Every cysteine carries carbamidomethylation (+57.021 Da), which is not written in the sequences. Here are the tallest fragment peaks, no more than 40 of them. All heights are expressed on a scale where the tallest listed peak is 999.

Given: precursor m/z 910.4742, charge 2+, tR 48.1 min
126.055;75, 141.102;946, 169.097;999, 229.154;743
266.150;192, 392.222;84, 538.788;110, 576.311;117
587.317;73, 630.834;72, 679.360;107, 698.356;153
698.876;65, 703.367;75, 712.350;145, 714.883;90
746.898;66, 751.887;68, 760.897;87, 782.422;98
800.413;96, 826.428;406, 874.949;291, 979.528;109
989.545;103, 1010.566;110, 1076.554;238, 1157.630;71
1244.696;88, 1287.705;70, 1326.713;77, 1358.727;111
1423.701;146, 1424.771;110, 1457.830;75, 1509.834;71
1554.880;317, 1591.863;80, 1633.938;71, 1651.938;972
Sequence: APPPVAYNPIHSPSYPL, fairly high
Formula: C87H126N20O23
Error: +1.9 ppm
Explained intensity: 48%
Backbone bonds with an ion: 7 of 16
Protein match: Synaptopodin-2 (SYNPO2, Q9UMS6)
Position in protein: 919-935
Order not shown by the fragments: P4-H11, P13-S14, P16-L17
Fragment ions:
126.055;75 ?, 141.102;946 a2, 169.097;999 b2, 229.154;743 y2
266.150;192 b3, 392.222;84 y3, 538.788;110 ?, 576.311;117 y5
587.317;73 ?, 630.834;72 ?, 679.360;107 ?, 698.356;153 ?
698.876;65 ?, 703.367;75 ?, 712.350;145 ?, 714.883;90 ?
746.898;66 ?, 751.887;68 ?, 760.897;87 ?, 782.422;98 ?
800.413;96 ?, 826.428;406 y15++, 874.949;291 y16++, 979.528;109 ?
989.545;103 ?, 1010.566;110 ?, 1076.554;238 ?, 1157.630;71 b11
1244.696;88 ?, 1287.705;70 ?, 1326.713;77 ?, 1358.727;111 ?
1423.701;146 ?, 1424.771;110 ?, 1457.830;75 ?, 1509.834;71 ?
1554.880;317 ?, 1591.863;80 ?, 1633.938;71 ?, 1651.938;972 ?

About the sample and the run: Organism of origin: Homo sapiens. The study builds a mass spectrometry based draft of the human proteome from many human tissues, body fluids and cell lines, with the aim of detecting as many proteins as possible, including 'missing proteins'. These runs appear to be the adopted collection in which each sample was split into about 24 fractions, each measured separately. The experiment used HCD for fragmentation.